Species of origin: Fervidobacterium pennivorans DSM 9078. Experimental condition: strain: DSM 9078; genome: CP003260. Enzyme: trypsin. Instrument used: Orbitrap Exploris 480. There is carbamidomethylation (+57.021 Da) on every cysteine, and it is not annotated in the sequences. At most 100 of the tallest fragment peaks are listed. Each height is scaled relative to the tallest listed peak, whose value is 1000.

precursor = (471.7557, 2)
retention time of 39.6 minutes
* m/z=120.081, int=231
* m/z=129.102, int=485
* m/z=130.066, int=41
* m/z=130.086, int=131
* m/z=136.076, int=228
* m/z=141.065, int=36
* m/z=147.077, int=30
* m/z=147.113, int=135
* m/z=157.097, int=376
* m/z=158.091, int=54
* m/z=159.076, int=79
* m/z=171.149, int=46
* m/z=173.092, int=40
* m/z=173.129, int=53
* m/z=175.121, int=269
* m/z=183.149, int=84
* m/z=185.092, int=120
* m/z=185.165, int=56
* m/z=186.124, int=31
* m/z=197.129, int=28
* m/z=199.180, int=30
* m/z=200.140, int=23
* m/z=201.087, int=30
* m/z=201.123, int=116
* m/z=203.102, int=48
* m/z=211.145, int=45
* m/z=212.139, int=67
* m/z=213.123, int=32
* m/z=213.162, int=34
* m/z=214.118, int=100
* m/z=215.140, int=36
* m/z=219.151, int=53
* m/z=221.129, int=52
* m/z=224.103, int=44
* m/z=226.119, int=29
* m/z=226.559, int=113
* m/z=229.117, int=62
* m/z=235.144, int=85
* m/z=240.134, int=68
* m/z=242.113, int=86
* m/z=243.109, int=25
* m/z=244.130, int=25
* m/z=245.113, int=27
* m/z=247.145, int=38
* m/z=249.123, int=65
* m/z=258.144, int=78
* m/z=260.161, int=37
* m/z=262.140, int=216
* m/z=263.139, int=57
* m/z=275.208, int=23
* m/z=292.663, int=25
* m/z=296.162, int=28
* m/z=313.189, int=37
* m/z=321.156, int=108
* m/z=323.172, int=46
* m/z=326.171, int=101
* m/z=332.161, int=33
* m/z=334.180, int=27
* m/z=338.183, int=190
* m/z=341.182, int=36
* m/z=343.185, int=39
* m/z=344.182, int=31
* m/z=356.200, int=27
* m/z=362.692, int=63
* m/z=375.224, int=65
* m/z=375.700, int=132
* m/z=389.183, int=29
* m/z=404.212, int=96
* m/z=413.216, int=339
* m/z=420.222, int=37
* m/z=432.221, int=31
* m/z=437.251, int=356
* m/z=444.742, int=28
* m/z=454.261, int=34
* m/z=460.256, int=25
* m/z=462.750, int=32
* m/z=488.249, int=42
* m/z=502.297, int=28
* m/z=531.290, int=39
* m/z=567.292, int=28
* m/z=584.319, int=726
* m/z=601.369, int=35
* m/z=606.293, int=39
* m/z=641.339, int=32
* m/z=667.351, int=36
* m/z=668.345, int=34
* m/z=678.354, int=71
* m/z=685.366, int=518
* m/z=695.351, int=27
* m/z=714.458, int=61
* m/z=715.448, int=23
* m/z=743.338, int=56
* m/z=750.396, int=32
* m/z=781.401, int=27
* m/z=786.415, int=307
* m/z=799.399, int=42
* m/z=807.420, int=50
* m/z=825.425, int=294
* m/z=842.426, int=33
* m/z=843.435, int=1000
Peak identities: 120.08 -> immonium F; 129.10 -> a(2); 136.08 -> immonium Y; 141.07 -> internal GT-H2O; 157.10 -> b(2); 158.09 -> y(1)-NH3; 159.08 -> internal GT; 175.12 -> y(1); 185.09 -> internal TT-H2O; 203.10 -> internal TT; 219.15 -> internal FV-CO; 221.13 -> internal TF-CO; 235.14 -> internal VY-CO; 240.13 -> b(3)-H2O; 247.15 -> internal FV; 249.12 -> internal TF; 258.14 -> b(3); 263.14 -> internal VY; 292.66 -> y(4)²⁺; 321.16 -> y(2)-NH3; 334.18 -> y(5)-H2O²⁺; 338.18 -> y(2); 341.18 -> b(4)-H2O; 343.19 -> y(5)²⁺; 413.22 -> y(7)-H2O²⁺; 420.22 -> y(3)-NH3; 437.25 -> y(3); 462.75 -> p-H2O²⁺; 488.25 -> b(5)-H2O; 567.29 -> y(4)-NH3; 584.32 -> y(4); 667.35 -> y(5)-H2O; 668.35 -> y(5)-NH3; 685.37 -> y(5); 786.42 -> y(6); 825.43 -> y(7)-H2O; 843.44 -> y(7)
Possible sequences:
  VGTTFVYR (0.99)
Mods: none; Elemental formula: C44H67N11O12; Precursor error: -0.2 ppm; Share of listed intensity explained: 67%; Backbone bonds with an ion: 7 of 7; Protein match: Uncharacterized protein (Ferpe_1531, H9UDK6); Protein's organism: Fervidobacterium pennivorans; Observed mass: 941.497 Da